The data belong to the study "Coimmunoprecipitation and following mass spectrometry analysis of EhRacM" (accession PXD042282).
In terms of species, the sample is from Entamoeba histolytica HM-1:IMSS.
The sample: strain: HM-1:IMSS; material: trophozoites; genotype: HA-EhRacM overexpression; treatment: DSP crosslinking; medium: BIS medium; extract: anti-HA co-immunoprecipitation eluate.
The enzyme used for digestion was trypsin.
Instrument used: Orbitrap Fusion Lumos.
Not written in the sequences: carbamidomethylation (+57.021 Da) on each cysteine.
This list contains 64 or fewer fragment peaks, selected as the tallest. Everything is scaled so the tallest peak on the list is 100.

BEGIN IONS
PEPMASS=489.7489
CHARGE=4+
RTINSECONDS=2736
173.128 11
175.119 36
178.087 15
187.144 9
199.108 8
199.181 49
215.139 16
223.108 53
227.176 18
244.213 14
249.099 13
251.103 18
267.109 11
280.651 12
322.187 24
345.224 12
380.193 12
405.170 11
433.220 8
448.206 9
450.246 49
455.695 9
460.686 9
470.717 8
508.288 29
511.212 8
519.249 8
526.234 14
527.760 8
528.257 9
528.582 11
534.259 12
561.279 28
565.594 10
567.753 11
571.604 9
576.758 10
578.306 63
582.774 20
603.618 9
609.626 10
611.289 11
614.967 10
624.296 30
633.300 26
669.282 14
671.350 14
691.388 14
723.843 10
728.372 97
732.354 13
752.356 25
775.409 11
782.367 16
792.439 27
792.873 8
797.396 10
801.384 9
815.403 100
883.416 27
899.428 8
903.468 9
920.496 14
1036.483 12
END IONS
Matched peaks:
y1 +R	175.12
y2 +F	322.19
y3 +Q	450.25
y4 +Q	578.31
y5 +I	691.39
y6 +T	792.44
y7 +Q	920.50
y11^2+	732.35
y12^3+ +H	534.26
y14^3+ +LE	614.97
b2 +IL	227.18
b7	899.43
b8 +H	1036.48
b9^2+ +Q	582.77
b10^2+ +T	633.30
y3-17	433.22
y4-17	561.28
y6-17	775.41
y7-17	903.47
y11-17^2+	723.84
b10-18^2+	624.30
a2	199.18
internal TI-28	187.14
internal TI	215.14
internal EH-18	249.10
internal EH	267.11
internal LEH	380.19
Proposed sequence: ILEHYNEHQTIQQFR
How sure: firm, 99%
Elemental formula: C87H130N26O26; Theoretical neutral mass: 1954.9650 Da; Error: +0.8 ppm; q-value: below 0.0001; From protein: Calcium-regulated actin-bundling protein C-terminal domain-containing protein (EHI_010570, C4LYU4); Position in protein: 71-85; Organism: Entamoeba histolytica; Measured neutral mass: 1954.966 Da; Order not shown by the fragments: Y5-E7
Further peaks fit a co-eluting peptide: YSGYYGIR, charge 2, m/z 489.74; its peaks: b2 251.10, y3 345.22, y4 508.29, y5 671.35, y6 728.37, y7 815.40